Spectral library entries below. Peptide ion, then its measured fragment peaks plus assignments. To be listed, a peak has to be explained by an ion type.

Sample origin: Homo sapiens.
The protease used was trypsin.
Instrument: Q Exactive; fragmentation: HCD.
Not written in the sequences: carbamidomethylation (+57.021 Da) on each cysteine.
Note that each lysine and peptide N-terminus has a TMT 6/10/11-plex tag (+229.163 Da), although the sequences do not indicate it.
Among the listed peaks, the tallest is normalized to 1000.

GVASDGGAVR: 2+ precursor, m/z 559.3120
459.267,1000 y5
175.119,501 y1
659.356,483 b5
844.435,383 b8
773.400,360 b7
230.170,322 tag ion
287.192,225 b1
257.160,193 y2-NH3
358.265,174 a2
816.443,173 a8
457.297,161 b3
386.260,158 b2
158.092,145 y1-NH3
732.364,141 y8
716.376,79 b6
550.306,38 p-H2O++
544.332,38 b4
442.243,33 y5-NH3
661.327,33 y7
831.435,31 y9
How sure: almost certain